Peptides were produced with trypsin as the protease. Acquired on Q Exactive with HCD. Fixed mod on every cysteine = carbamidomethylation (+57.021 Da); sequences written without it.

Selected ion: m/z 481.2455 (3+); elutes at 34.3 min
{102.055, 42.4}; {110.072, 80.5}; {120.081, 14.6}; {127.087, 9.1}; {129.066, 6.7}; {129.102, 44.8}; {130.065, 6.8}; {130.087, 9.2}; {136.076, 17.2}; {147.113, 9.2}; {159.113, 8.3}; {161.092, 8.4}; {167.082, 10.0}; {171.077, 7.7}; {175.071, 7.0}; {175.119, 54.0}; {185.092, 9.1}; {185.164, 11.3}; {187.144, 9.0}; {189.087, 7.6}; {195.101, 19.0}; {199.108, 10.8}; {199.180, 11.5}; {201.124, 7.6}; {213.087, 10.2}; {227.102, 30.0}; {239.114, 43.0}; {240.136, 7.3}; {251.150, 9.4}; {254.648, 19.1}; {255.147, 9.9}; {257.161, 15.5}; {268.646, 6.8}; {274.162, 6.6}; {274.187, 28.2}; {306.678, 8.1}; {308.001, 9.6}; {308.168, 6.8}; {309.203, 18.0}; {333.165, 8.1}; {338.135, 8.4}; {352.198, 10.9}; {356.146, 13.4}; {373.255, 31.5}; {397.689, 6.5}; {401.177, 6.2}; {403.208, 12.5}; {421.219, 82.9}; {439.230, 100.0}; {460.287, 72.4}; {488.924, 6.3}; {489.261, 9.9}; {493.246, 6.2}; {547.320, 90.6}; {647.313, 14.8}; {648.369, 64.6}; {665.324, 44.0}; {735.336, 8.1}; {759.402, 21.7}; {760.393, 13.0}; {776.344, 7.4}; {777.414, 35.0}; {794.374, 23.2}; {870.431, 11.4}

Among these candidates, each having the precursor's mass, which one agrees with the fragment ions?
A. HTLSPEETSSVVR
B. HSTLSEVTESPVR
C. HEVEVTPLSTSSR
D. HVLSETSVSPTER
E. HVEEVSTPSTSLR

A, i.e. HTLSPEETSSVVR.

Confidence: confident, 99%
Peak assignments: y1 at 175.119, y2 at 274.187, y3 at 373.255, y4 at 460.287, y5 at 547.320, y5^2 at 274.162, y6 at 648.369, y7 at 777.414, b2 at 239.114, b3 at 352.198, b4 at 439.230, b5^2 at 268.646, b6 at 665.324, b6^2 at 333.165, b7 at 794.374, b7^2 at 397.689, y2-NH3 at 257.161, y7-H2O at 759.402, y9-H2O^2 at 493.246, b4-H2O at 421.219, b6-H2O at 647.313, int TS-CO at 161.092, int SP-H2O at 167.082, int TS-H2O at 171.077, int SS at 175.071, int SP at 185.092, int TS at 189.087, int PE-CO at 199.108, int LS at 201.124, int PE at 227.102, int PEE-H2O at 338.135, int PEE at 356.146, immonium E at 102.055, immonium H at 110.072